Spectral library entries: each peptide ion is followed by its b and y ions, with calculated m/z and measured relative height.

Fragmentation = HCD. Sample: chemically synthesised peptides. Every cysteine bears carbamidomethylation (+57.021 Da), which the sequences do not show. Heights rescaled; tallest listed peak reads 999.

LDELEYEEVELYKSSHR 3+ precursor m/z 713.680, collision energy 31
175.12	170	y1
229.12	639	b2
358.16	639	b3
389.20	10	y6++
399.21	60	y3
445.75	20	y7++
471.24	90	b4
486.24	260	y4
510.27	70	y8++
559.80	120	y9++
600.29	40	b5
614.34	250	y5
624.32	250	y10++
688.84	370	y11++
763.35	40	b6
770.38	989	y12++
777.40	350	y6
834.90	999	y13++
890.48	200	y7
891.44	589	y14++
892.39	60	b7
955.96	470	y15++
1013.47	509	y16++
1019.53	350	y8
1118.60	140	y9
1247.64	130	y10
1376.68	80	y11
1539.74	40	y12

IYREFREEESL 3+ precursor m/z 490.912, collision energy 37
132.10	629	y1
219.13	240	y2
277.15	50	b2
433.24	180	b6++
497.76	160	b7++
562.28	959	b8++
597.79	20	y9++
626.80	999	b9++
670.32	350	b10++
679.32	90	y10++
709.37	30	b5

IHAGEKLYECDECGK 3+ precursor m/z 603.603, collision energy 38
147.11	160	y1
204.13	330	y2
251.15	999	b2
318.68	120	b6++
322.19	210	b3
364.16	639	y3
379.21	20	b4
384.64	20	y6++
493.21	300	y4
508.25	120	b5
608.23	270	y5
636.35	110	b6
651.28	90	y10++
658.80	20	b11++
715.80	20	y11++
744.31	40	y12++
749.43	20	b7
768.27	490	y6
779.83	130	y13++
848.36	20	y14++
897.31	430	y7
1060.37	559	y8
1173.46	240	y9
1301.55	30	y10
1430.59	20	y11
1487.61	20	y12

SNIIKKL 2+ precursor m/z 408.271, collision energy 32
132.10	290	y1
202.08	579	b2
251.19	20	y4++
260.20	999	y2
307.73	50	y5++
315.17	320	b3
388.29	749	y3
428.25	50	b4
501.38	719	y4
614.46	330	y5
684.44	20	b6

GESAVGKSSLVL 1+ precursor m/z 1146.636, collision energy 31
187.07	278	b2
274.10	303	b3
345.14	746	b4
444.21	619	b5
501.23	253	b6
629.33	417	b7
646.41	557	y6
703.43	417	y7
716.36	999	b8
803.39	721	b9
916.47	847	b10
1015.54	999	b11

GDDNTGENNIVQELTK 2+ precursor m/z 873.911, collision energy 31
147.11	200	y1
173.06	140	b2
248.16	460	y2
288.08	150	b3
361.24	390	y3
402.13	80	b4
490.29	480	y4
503.17	220	b5
560.19	20	b6
618.35	749	y5
673.35	20	y12++
689.24	40	b7
717.41	999	y6
830.50	310	y7
917.32	20	b9
944.54	320	y8
1030.41	60	b10
1058.58	599	y9
1129.48	30	b11
1187.63	210	y10
1244.65	879	y11
1345.70	220	y12
1459.74	20	y13

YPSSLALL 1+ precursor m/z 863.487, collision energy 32
245.19	150	y2
261.12	370	b2
316.22	20	y3
348.16	330	b3
435.19	370	b4
548.27	470	b5
619.31	999	b6
700.42	180	y7
732.39	340	b7

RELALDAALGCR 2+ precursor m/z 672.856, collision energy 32
175.12	224	y1
286.15	60	b2
385.21	30	b7++
392.17	60	y3
399.24	30	b3
470.27	30	b4
505.26	45	y4
576.29	45	y5
583.36	60	b5
647.33	999	y6
698.38	865	b6
762.36	104	y7
769.42	75	b7
840.46	224	b8
875.44	75	y8
946.48	104	y9
953.54	149	b9
1010.56	89	b10
1059.56	149	y10
1170.59	89	b11
1188.60	209	y11

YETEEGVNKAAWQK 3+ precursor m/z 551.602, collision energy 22
293.11	280	b2
394.16	20	b3
501.28	20	y9++
532.29	20	y4
565.80	40	y10++
603.32	20	y5
630.32	80	y11++
680.85	999	y12++
745.37	160	y13++

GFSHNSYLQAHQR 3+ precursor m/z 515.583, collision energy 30
175.12	170	y1
205.10	150	b2
220.62	190	y3++
256.14	130	y4++
292.13	20	b3
303.18	240	y2
315.64	20	b6++
320.17	30	y5++
376.71	130	y6++
397.17	30	b7++
429.19	50	b4
440.24	509	y3
453.71	60	b8++
458.24	70	y7++
501.76	110	y8++
511.27	999	y4
543.23	70	b5
558.78	250	y9++
627.31	220	y10++
630.26	120	b6
639.33	779	y5
670.83	320	y11++
752.42	240	y6
793.33	460	b7
906.41	240	b8
915.48	60	y7
1002.51	70	y8
1034.47	50	b9
1105.51	30	b10
1116.55	110	y9

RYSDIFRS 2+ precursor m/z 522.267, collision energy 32
106.05	80	y1
262.15	110	y2
320.17	70	b2
407.20	60	b3
409.22	70	y3
469.75	779	b7++
635.31	999	b5
637.33	170	y5
724.36	360	y6
782.38	579	b6
887.43	679	y7

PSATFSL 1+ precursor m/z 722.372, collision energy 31
185.09	470	b2
256.13	569	b3
357.18	999	b4
504.25	320	b5
591.28	330	b6